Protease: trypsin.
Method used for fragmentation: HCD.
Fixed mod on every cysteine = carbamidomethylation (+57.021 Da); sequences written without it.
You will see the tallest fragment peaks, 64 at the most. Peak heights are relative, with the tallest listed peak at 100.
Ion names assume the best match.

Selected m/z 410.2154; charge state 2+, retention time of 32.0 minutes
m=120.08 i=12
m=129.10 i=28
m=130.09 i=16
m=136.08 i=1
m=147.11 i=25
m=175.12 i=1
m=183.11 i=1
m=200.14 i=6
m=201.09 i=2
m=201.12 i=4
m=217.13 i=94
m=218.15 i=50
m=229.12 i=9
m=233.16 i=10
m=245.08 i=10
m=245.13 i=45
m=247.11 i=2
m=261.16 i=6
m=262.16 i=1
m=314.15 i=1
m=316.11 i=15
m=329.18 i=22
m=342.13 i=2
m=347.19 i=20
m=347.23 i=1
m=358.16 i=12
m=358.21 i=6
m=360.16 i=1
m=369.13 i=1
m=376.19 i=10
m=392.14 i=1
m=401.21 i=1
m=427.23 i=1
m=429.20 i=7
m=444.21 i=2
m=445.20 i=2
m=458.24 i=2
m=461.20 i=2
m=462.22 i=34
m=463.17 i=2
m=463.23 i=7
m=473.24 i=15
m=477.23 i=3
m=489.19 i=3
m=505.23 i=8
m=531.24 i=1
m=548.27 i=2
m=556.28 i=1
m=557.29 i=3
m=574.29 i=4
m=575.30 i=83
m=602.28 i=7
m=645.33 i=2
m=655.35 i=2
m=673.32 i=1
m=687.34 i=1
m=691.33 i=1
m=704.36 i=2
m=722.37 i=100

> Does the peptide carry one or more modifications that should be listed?
No modification to report.

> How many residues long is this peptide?
The peptide is 7 residues long.

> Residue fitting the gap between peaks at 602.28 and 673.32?
For a gap of 71.04, the match is alanine (A), with residue mass 71.04.

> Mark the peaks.
120.08 imm F, 129.10 y1-18, 130.09 y1-17, 147.11 y1, 200.14 y2-18, 201.09 int. EA, 201.12 y2-17, 217.13 a2, 218.15 y2, 229.12 int. ID, 233.16 int. FI-28, 245.08 int. DE, 245.13 b2, 261.16 int. FI, 316.11 int. DEA, 329.18 y3-18, 347.19 y3, 358.16 int. IDE, 358.21 b3, 376.19 int. FID, 429.20 int. IDEA, 444.21 y4-18, 445.20 y4-17, 462.22 y4, 473.24 b4, 505.23 int. FIDE, 557.29 y5-18, 574.29 a5, 575.30 y5, 602.28 b5, 645.33 a6, 673.32 b6, 704.36 y6-18, 722.37 y6

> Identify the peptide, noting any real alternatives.
* PFIDEAK - confident, 99%

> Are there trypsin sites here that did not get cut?
None present.

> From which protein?
Transcription factor SOX-1 (SOX1, O00570), residues 99 to 105 (shared; other genes: 3).